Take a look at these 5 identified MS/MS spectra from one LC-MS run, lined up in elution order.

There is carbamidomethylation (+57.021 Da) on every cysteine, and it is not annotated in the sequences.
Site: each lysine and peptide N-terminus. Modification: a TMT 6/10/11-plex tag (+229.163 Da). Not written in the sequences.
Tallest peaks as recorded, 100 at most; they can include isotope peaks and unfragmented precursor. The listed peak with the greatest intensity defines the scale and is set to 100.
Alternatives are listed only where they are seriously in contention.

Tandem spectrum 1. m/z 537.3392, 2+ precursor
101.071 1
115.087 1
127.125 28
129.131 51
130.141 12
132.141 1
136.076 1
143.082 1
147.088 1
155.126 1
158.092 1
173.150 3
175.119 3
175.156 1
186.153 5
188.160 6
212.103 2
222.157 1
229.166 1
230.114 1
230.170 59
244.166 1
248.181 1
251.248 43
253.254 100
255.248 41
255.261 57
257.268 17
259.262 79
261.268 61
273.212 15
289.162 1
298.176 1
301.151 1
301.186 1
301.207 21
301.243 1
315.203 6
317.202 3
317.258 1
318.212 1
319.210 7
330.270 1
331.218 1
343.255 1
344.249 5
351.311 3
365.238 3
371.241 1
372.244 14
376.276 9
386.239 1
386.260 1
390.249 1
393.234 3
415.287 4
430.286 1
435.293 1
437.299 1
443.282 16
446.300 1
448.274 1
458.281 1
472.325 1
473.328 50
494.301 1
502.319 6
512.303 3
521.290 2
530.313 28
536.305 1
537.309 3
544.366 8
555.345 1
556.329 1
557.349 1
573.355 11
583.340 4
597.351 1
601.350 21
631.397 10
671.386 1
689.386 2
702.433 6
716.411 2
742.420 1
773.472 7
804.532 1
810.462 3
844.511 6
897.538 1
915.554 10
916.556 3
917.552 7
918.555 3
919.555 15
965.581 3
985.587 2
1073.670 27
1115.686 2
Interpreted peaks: tag reporter 127.125, tag reporter 129.131, tag reporter 130.141, internal-AAS-H2O 212.103, internal-AAS 230.114, tag ion 230.170, a1 273.212, internal-AASA 301.151, b1 301.207, a2 344.249, b2 372.244, y1 376.276, a3 415.287, b3 443.282, y2 473.328, a4 502.319, b4-H2O 512.303, b4 530.313, y3 544.366, a5 573.355, b5-H2O 583.340, b5 601.350, y4 631.397, y5 702.433, y6 773.472, parent 1073.670
Rank 1: AAASAPK
P(correct): 0.99
Intensity explained: 44% | Stretches of unproven order: none

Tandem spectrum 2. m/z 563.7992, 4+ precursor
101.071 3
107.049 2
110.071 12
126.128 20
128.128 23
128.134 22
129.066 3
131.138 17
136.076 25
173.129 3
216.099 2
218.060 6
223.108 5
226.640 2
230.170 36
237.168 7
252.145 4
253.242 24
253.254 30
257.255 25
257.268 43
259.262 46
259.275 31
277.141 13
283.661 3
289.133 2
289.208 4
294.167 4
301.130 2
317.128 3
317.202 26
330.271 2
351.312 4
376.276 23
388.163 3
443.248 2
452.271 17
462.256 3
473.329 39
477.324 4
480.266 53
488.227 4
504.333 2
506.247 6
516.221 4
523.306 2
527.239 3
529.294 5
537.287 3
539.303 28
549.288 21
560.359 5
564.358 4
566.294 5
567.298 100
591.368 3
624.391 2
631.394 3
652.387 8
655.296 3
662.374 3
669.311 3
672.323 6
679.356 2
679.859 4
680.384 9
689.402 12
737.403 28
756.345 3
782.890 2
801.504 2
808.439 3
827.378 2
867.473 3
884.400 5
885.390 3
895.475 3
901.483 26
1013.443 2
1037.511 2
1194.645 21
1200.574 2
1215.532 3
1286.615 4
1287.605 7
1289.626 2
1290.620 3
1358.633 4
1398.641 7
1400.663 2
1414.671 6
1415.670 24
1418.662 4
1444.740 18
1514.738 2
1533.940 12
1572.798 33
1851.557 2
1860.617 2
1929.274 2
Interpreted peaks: internal-GA-CO 101.071, Imm-H 110.071, tag reporter 126.128, tag reporter 128.128, tag reporter 128.134, internal-GA 129.066, tag reporter 131.138, Imm-Y 136.076, internal-GAS 216.099, tag ion 230.170, y2²⁺ 237.168, a1 289.208, internal-HR 294.167, internal-YH 301.130, b1 317.202, y1 376.276, internal-SYH 388.163, a2 452.271, b2-H2O 462.256, y2 473.329, b2 480.266, internal-HRPD 506.247, y7²⁺ 529.294, a3 539.303, b3-H2O 549.288, y3 560.359, b3 567.298, a4 652.387, b4-H2O 662.374, y9²⁺ 679.356, b4 680.384, y4 689.402, b5 737.403, b6 808.439, a7 867.473, b7 895.475, y6 901.483, y8 1194.645, y10 1444.740, y12 1572.798
Rank 1: SYSIGASYHRPDESPK
P(correct): 0.99
Intensity explained: 62% | Stretches of unproven order: P11-D12

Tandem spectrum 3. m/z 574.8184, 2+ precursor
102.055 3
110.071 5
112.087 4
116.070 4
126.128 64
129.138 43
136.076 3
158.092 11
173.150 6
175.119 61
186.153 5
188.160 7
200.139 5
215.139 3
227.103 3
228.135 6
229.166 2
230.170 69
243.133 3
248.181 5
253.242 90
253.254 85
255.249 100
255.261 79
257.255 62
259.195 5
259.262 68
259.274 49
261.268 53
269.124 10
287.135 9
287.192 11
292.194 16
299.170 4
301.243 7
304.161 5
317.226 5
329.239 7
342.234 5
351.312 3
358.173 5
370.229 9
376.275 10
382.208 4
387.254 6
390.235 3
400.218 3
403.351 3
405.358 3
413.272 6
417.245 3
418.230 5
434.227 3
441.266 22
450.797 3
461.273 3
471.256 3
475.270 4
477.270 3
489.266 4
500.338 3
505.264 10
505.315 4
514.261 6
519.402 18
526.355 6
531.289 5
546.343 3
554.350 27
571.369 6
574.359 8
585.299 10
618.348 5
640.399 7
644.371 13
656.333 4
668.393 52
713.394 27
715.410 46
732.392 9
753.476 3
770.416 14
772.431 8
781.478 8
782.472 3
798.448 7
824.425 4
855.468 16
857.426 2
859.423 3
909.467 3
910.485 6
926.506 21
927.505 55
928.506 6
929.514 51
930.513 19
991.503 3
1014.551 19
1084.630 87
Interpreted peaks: Imm-E 102.055, Imm-R-NH3 112.087, tag reporter 126.128, tag reporter 129.138, y1-NH3 158.092, y1 175.119, tag ion 230.170, a1 259.195, y2-NH3 287.135, b1 287.192, y2 304.161, b2-CH4SO 370.229, y3-NH3 400.218, y3 417.245, b2 434.227, b3-CH4SO 441.266, a3 477.270, b3 505.264, y4-NH3 514.261, y4 531.289, b4-CH4SO 554.350, b4 618.348, y5 644.371, b5-CH4SO 668.393, y6 715.410, b5 732.392, b6-CH4SO 781.478, y7-CH4SO 798.448
Rank 1: GM[+15.9949]ALNLER
P(correct): 0.90
Intensity explained: 30% | Stretches of unproven order: none

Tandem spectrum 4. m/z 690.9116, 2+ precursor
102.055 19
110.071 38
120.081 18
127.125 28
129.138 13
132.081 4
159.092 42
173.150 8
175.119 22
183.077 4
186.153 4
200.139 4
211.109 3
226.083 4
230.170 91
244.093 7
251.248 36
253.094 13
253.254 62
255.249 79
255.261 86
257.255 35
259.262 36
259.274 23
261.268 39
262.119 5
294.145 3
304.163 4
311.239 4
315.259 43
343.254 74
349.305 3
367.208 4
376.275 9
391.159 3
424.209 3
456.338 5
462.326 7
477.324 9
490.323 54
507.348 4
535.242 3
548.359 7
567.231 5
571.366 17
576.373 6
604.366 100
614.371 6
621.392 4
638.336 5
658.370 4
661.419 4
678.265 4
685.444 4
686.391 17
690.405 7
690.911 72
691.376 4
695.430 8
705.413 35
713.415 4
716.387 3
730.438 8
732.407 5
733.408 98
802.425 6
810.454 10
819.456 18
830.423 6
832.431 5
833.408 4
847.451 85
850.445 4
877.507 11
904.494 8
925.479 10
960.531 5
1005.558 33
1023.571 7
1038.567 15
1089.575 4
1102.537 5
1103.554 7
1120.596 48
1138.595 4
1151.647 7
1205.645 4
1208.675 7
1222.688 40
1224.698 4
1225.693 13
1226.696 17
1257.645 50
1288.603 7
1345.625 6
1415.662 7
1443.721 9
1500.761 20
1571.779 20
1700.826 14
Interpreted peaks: Imm-F 120.081, tag reporter 127.125, tag reporter 129.138, tag ion 230.170, a1 315.259, b1 343.254, y1 376.275, b2 456.338, y2 477.324, y3 548.359, b3 571.366, b4 686.391, parent²⁺ 690.911, y4 695.430, y5 810.454, b6 904.494, y6 925.479, y7 1038.567
Rank 1: LLDDFATK
P(correct): 0.99
Intensity explained: 24% | Stretches of unproven order: none

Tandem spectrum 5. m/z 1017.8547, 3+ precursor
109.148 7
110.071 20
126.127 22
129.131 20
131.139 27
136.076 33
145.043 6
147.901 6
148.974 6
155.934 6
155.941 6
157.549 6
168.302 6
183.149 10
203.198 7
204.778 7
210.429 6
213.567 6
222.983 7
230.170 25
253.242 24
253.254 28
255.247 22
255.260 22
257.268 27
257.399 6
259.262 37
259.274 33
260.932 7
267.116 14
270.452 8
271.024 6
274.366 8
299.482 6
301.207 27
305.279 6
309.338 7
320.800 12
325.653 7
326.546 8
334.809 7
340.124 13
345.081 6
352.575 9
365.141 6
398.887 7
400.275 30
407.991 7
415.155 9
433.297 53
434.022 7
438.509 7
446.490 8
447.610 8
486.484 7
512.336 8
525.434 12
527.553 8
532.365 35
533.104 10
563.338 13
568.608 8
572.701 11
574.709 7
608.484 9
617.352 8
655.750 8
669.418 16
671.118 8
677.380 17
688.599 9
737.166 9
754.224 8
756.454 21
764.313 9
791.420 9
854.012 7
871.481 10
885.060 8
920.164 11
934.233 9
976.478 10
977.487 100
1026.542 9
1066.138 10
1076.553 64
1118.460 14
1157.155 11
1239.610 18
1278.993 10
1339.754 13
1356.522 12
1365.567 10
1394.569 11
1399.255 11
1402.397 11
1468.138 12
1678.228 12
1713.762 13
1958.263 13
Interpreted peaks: Imm-H 110.071, tag reporter 126.127, tag reporter 129.131, tag reporter 131.139, Imm-Y 136.076, tag ion 230.170, b1 301.207, internal-DSH 340.124, b2 400.275, internal-NNAD 415.155, y2 433.297, y3 532.365, b3 563.338, y4 669.418, b4 677.380, y5 756.454, b5 791.420, y6 871.481, b7 977.487, b8 1076.553, b9 1239.610
Rank 1: AVYNNADVYMLDDPLSAVDSHVGK
P(correct): 0.99
Intensity explained: 42% | Stretches of unproven order: A6-D7, M10-V18, G23-K24

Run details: The material is from Mytilus galloprovincialis. Recorded for this sample: material: oocytes; multiplexed conditions: seawater control, DMSO 1.5 M, ethylene glycol 1.5 M, each cryoprotectant with flash freezing or monitored slow freezing; fraction: 4. The proteins underwent trypsin digestion. The mass spectrometer used for acquisition was LTQ Orbitrap Elite.